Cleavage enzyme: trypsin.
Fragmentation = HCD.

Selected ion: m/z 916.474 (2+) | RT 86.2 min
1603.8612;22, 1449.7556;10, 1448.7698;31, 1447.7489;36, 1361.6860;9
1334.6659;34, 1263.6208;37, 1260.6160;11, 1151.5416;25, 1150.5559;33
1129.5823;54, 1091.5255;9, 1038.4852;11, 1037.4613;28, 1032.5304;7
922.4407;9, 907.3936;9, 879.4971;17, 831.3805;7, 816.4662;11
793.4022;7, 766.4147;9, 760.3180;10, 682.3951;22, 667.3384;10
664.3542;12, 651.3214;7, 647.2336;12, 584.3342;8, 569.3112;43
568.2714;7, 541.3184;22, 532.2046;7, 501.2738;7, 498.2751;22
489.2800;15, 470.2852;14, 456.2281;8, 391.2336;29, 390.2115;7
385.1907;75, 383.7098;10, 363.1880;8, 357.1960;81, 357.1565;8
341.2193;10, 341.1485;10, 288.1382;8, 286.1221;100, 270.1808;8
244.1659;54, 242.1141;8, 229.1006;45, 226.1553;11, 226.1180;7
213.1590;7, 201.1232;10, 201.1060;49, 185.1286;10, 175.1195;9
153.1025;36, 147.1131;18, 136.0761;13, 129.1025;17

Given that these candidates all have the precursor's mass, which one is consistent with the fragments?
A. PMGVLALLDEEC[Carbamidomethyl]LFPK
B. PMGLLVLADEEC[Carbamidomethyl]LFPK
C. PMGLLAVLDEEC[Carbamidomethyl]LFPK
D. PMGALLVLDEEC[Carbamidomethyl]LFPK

Answer: A (PMGVLALLDEEC[Carbamidomethyl]LFPK).

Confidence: 99%
Annotation: y1-H2O (129.1025), y1 (147.1131), int(LA) (185.1286), a2 (201.1060), int(VL) (213.1590), y2-H2O (226.1553), b2 (229.1006), y2 (244.1659), int(GVL) (270.1808), b3 (286.1221), int(MGV) (288.1382), int(GVLA) (341.2193), a4 (357.1960), b4 (385.1907), y3 (391.2336), b5 (498.2751), int(EEC[Carbamidomethyl]L) (532.2046), a6 (541.3184), b6 (569.3112), y5 (664.3542), b7 (682.3951), y7 (922.4407), y8 (1037.4613), y9 (1150.5559), y10 (1263.6208), y11 (1334.6659), y12 (1447.7489)